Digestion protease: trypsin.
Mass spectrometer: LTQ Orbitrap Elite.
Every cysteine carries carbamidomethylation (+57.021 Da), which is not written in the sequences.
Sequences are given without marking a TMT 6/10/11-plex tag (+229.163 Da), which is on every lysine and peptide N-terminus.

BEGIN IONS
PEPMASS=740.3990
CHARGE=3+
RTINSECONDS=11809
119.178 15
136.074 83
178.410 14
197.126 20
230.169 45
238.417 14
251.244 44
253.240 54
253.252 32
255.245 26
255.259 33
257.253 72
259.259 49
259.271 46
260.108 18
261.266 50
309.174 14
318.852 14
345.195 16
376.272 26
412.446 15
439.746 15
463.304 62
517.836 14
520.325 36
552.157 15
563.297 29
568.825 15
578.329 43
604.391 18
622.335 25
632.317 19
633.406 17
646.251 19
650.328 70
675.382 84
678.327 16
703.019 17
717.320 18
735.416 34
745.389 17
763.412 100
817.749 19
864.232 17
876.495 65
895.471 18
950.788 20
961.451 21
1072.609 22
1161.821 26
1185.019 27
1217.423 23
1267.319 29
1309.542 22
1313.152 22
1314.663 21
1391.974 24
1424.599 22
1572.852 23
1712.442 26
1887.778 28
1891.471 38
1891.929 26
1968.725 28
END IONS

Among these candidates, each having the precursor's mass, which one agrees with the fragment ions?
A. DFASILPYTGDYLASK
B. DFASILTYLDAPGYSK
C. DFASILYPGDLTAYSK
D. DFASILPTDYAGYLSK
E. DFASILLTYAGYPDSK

Answer: E (DFASILLTYAGYPDSK). Compare the matched b and y ions: 7 for A, 7 for B, 7 for C, 7 for D and 10 for E.

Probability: 0.99
Fragment ions: 136.074 = imm(Y), 230.169 = tag ion, 345.195 = b1, 376.272 = y1, 463.304 = y2, 563.297 = b3, 578.329 = y3, 622.335 = a4, 632.317 = b4-H2O, 650.328 = b4, 675.382 = y4, 735.416 = a5, 763.412 = b5, 876.495 = b6, 895.471 = y6, 1072.609 = b8-H2O